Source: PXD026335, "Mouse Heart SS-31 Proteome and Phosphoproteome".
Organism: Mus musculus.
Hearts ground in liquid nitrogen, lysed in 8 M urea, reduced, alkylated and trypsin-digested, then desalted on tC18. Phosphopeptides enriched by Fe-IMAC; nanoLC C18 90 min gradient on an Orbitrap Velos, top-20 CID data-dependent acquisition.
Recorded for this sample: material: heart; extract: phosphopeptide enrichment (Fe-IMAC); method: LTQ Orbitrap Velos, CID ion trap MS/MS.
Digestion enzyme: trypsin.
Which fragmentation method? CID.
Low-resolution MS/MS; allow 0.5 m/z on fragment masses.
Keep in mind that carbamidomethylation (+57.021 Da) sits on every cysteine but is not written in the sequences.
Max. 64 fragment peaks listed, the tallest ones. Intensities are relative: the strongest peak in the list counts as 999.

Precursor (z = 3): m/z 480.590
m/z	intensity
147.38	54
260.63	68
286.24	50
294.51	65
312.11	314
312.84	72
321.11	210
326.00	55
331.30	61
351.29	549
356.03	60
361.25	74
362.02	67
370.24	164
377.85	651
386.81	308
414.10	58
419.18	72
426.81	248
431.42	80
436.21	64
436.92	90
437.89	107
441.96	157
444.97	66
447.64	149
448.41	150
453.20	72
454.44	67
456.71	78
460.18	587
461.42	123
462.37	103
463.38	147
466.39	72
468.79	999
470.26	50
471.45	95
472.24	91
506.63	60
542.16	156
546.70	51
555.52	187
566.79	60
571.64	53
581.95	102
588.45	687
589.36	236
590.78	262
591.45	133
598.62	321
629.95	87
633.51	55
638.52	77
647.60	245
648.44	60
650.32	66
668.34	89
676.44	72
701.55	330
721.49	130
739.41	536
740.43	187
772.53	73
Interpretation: KIS(ph)GTTALQEALK
ID confidence: 90%
Alternative assignments: KISGT(ph)TALQEALK - 5%
The doubt is over which residue is modified.
Mods: phosphorylation on S3; Explained intensity: 59%; Bond coverage: 7 of 12; Precursor neutral mass: 1438.748 Da; Order taken from the database: K1-G4, A11-L12
Peak assignments (top candidate):
147.38	54	y1
260.63	68	unknown
286.24	50	unknown
294.51	65	unknown
312.11	314	unknown
312.84	72	unknown
321.11	210	unknown
326.00	55	unknown
331.30	61	y3
351.29	549	y6++
356.03	60	unknown
361.25	74	unknown
362.02	67	unknown
370.24	164	b7++
377.85	651	b8-H3PO4++
386.81	308	y7++
414.10	58	unknown
419.18	72	unknown
426.81	248	b8++
431.42	80	unknown
436.21	64	unknown
436.92	90	unknown
437.89	107	unknown
441.96	157	b9-H3PO4++
444.97	66	unknown
447.64	149	unknown
448.41	150	unknown
453.20	72	unknown
454.44	67	unknown
456.71	78	unknown
460.18	587	y4
461.42	123	unknown
462.37	103	unknown
463.38	147	unknown
466.39	72	b4
468.79	999	unknown
470.26	50	unknown
471.45	95	unknown
472.24	91	unknown
506.63	60	b10-H3PO4++
542.16	156	b11-H3PO4++
546.70	51	unknown
555.52	187	b10++
566.79	60	unknown
571.64	53	unknown
581.95	102	b11-H2O++
588.45	687	y5
589.36	236	y5 iso1
590.78	262	b11++ or y11-H2O++
591.45	133	unknown
598.62	321	b12-H3PO4++
629.95	87	unknown
633.51	55	unknown
638.52	77	unknown
647.60	245	b12++ or y12-H2O++
648.44	60	unknown
650.32	66	b6-H2O
668.34	89	b6
676.44	72	unknown
701.55	330	y6
721.49	130	unknown
739.41	536	b7
740.43	187	b7 iso1
772.53	73	y7